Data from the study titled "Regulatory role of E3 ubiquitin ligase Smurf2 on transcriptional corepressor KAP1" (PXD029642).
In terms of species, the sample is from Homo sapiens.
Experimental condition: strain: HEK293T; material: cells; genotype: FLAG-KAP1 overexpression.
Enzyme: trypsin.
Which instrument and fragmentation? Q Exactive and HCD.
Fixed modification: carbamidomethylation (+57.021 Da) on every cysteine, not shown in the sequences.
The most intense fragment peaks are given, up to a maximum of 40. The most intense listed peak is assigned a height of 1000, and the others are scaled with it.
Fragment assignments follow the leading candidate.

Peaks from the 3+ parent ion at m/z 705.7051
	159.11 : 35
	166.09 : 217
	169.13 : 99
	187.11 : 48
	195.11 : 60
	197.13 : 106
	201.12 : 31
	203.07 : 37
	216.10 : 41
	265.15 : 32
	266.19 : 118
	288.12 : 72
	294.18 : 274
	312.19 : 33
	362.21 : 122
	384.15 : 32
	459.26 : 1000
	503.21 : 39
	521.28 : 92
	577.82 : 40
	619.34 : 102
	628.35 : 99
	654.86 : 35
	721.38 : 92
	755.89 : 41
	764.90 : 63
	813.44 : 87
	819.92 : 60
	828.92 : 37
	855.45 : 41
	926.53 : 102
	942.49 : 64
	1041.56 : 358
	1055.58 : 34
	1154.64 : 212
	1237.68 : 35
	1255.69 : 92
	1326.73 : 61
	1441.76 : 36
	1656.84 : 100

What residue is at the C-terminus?
Phenylalanine (F).

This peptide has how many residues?
19 residues in total.

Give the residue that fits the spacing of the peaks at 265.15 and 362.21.
Observed difference: 97.06. Matching residue: proline (P). Residue mass: 97.05.

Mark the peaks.
y1	166.09
y2	265.15
y3	362.21
y4	459.26
b2	187.11
b7	813.44
b8	926.53
b9	1041.56
b9^2	521.28
b10	1154.64
b10^2	577.82
b11	1255.69
b11^2	628.35
b12	1326.73
b13	1441.76
b13^2	721.38
b14^2	764.90
b15	1656.84
b15^2	828.92
b11-18	1237.68
b11-18^2	619.34
b12-18^2	654.86
b14-18^2	755.89
b15-18^2	819.92
a2	159.11
internal PV-28	169.13
internal PP	195.11
internal PV	197.13
internal SL	201.12
internal DS	203.07
internal SQ	216.10
internal TAD	288.12
internal PPV	294.18

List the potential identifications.
- VSLERLDLDLTADSQPPVF (near certain, 99%)

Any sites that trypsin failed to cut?
Missed cleavage count: 1; located after R5.

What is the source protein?
Transcription intermediary factor 1-beta (TRIM28, Q13263), residues 488 to 506.